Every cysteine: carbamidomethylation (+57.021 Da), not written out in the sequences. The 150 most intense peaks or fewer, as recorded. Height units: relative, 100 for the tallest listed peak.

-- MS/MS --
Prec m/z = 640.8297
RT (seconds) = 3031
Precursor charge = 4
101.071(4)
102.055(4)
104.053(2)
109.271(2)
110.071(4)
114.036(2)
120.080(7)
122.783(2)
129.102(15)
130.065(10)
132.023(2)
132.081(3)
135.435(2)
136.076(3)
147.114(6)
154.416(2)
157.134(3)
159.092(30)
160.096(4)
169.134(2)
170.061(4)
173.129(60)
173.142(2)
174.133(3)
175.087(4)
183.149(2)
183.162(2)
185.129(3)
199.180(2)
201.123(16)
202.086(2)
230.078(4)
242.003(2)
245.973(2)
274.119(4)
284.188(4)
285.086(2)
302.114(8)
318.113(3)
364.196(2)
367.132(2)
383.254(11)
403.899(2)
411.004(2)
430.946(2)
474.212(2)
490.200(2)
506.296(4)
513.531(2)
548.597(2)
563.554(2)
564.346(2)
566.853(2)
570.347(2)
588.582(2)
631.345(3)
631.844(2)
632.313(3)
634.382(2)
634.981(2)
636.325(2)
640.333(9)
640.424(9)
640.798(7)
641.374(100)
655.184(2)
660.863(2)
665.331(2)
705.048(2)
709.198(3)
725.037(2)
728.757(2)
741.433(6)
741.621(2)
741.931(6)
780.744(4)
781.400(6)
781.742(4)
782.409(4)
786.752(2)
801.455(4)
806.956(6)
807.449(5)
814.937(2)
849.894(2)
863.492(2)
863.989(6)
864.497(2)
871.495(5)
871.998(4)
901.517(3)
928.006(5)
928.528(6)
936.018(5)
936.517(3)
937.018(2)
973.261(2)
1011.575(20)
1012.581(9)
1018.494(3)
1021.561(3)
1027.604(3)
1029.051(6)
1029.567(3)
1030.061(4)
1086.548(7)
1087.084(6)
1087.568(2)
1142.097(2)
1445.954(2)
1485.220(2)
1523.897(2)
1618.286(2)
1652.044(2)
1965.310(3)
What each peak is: a1 101.071, imm. E 102.055, imm. H 110.071, y1-H2O 129.102, imm. Y 136.076, y1 147.114, p-NH3 4+ 636.325, y7 741.433, y10 1086.548
Proposed sequence: QAIYAAAEKIREEETDTIGSVHK with an M+1 precursor
ID confidence: toss-up
Close rivals: Q[Deamidated]AIYAAAEKIREEETDTIGSVHK - long shot

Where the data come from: Organism: Homo sapiens. These are HCD spectra.